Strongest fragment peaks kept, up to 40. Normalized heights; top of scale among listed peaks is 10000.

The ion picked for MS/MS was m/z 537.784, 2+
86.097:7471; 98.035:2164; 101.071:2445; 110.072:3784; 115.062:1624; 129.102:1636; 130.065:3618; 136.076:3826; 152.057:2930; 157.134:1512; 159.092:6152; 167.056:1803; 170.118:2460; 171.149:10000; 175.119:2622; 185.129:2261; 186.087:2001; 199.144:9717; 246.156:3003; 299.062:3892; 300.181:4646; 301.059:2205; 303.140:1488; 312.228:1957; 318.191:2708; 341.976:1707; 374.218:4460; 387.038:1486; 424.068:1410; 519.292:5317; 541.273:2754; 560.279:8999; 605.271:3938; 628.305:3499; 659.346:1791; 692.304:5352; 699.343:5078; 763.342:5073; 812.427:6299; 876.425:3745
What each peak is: 175.12 (y(1)); 605.27 (y(5)); 303.14 (y(5)++); 692.30 (y(6)); 763.34 (y(7)); 876.43 (y(8)); 199.14 (b(2)); 312.23 (b(3)); 541.27 (y(5)-CH4SO); 628.31 (y(6)-CH4SO); 699.34 (y(7)-CH4SO); 812.43 (y(8)-CH4SO); 171.15 (a(2)); 86.10 (imm L/I)
Top candidate: VVIASPDAM(+15.99)R
Estimated confidence: very likely
Not ruled out: none found
Modifications: oxidation on M9
Theoretical neutral mass: 1073.5539 Da
Share of listed intensity explained: 46%
Bond coverage: 5 of 9
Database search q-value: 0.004

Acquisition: Proteins were cut into peptides with trypsin. Peptides were fragmented with HCD and the spectra were recorded on Q Exactive HF.